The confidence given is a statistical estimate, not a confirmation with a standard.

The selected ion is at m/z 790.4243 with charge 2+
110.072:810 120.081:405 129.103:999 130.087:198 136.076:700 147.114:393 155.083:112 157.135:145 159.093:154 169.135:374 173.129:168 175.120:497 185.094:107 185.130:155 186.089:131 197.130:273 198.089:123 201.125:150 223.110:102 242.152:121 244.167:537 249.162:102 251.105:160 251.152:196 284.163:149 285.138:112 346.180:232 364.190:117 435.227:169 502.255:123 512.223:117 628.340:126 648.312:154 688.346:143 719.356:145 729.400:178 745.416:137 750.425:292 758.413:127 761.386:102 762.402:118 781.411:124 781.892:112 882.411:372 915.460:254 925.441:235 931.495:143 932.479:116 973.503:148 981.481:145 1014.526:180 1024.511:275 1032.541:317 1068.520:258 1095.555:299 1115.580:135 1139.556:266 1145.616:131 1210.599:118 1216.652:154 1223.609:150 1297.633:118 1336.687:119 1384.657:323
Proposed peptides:
  YSIAITWGGHHIPK | firm, 99%
Modified residues: none
Formula: C75H110N20O18
Error: +2.1 ppm
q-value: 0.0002
Species: Homo sapiens
Observed mass: 1578.834 Da
Fragment annotation:
110.072 810 immonium H
120.081 405 ?
129.103 999 y1-H2O+
130.087 198 y1-NH3+
136.076 700 immonium Y
147.114 393 y1+
155.083 112 ?
157.135 145 ?
159.093 154 immonium W
169.135 374 ?
173.129 168 ?
175.120 497 ?
185.094 107 ?
185.130 155 ?
186.089 131 ?
197.130 273 ?
198.089 123 ?
201.125 150 ?
223.110 102 a2+
242.152 121 ?
244.167 537 y2+
249.162 102 ?
251.105 160 b2+
251.152 196 ?
284.163 149 ?
285.138 112 ?
346.180 232 b3-H2O+
364.190 117 b3+
435.227 169 b4+
502.255 123 ?
512.223 117 ?
628.340 126 ?
648.312 154 ?
688.346 143 ?
719.356 145 ?
729.400 178 ?
745.416 137 y7+
750.425 292 ?
758.413 127 ?
761.386 102 ?
762.402 118 ?
781.411 124 p-H2O++
781.892 112 ?
882.411 372 ?
915.460 254 ?
925.441 235 ?
931.495 143 y8+
932.479 116 ?
973.503 148 ?
981.481 145 ?
1014.526 180 y9-H2O+
1024.511 275 ?
1032.541 317 y9+
1068.520 258 b10-H2O+
1095.555 299 ?
1115.580 135 ?
1139.556 266 ?
1145.616 131 y10+
1210.599 118 ?
1216.652 154 y11+
1223.609 150 b11+
1297.633 118 ?
1336.687 119 b12+
1384.657 323 ?

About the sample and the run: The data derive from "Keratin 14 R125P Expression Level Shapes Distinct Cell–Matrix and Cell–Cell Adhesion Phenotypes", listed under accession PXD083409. Sample: Homo sapiens. Experimental condition: material: integrin adhesion complexes from keratinocytes; time: 72 h culture; extract: DTBP-crosslinked integrin adhesion complex isolation, in-gel trypsin digestion. Digestion protease: trypsin. Measured on Q Exactive HF.